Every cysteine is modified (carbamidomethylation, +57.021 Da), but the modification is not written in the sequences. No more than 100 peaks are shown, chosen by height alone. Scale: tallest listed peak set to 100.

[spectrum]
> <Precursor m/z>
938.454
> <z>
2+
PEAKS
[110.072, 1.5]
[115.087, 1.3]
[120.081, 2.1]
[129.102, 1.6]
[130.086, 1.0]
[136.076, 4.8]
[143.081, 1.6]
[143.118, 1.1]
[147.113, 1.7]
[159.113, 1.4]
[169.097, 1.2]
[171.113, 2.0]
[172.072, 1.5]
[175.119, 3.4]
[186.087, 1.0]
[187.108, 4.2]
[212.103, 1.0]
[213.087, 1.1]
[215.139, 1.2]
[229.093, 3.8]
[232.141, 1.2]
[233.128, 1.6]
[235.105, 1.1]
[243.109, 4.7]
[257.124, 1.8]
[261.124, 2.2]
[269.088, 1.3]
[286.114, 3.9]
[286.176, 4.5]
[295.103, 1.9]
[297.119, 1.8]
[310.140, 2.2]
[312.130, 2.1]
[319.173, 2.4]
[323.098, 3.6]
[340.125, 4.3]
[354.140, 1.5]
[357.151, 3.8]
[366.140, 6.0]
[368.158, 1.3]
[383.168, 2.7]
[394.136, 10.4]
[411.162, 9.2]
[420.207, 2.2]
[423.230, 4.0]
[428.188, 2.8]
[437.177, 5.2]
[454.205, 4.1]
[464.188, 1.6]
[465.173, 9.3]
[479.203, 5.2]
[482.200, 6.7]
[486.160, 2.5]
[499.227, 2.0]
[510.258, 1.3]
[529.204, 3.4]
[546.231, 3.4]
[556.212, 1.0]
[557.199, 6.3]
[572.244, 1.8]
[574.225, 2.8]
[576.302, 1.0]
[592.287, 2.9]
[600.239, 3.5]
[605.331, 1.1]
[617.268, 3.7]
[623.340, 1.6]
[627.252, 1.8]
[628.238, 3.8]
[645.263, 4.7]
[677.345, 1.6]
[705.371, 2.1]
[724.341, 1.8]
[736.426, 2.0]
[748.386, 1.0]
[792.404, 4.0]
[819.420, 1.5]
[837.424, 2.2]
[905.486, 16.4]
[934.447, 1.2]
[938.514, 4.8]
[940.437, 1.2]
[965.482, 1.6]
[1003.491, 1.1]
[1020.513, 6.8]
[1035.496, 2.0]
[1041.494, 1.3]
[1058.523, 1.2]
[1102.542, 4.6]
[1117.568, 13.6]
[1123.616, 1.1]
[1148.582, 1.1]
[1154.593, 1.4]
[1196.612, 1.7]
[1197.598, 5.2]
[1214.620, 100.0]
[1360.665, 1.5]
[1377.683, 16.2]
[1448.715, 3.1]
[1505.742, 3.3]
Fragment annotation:
y1 +R	175.119
y2 +G	232.141
y3 +S	319.173
y4 +C	479.203
y5 +I	592.287
y6 +L	705.371
y7 +S	792.404
y8 +L	905.486
y9 +D	1020.513
y10 +P	1117.568
y11 +P	1214.620
y12 +Y	1377.683
y13 +A	1448.715
y14 +G	1505.742
b2 +AA	143.081
b3 +N	257.124
b5 +NG	428.188
b6 +A	499.227
y9-NH3	1003.491
y11-H2O	1196.612
y11-NH3	1197.598
y12-NH3	1360.665
b4-NH3	354.140
b5-NH3	411.162
b6-NH3	482.200
b7-NH3	645.263
a2	115.087
internal NG	172.072
internal AN	186.087
internal PD	213.087
internal NN	229.093
internal YP-CO	233.128
internal NGA	243.109
internal YP	261.124
internal NNG	286.114
internal PPD	310.140
internal ANNG	357.151
internal PPDLS	510.258
internal PPDLSL	623.340
imm(Y)	136.076
Leading candidate: AANNGAYPPDLSLICSGR
Chance of being right: 99%
Formula: C79H126N24O27S
Monoisotopic mass: 1874.8945 Da
Bonds covered: 16 of 17
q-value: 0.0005
Species: Spodoptera frugiperda
Residues the ladder does not order: none

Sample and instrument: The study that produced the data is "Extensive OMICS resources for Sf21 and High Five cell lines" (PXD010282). The study covers Spodoptera frugiperda and Trichoplusia ni. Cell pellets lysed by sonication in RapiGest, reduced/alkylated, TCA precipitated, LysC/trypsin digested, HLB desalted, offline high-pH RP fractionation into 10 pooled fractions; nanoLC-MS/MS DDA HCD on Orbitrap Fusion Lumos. The digesting enzyme was trypsin. Multiply charged fragments may be listed at their singly charged m/z, since the data were charge-deconvoluted.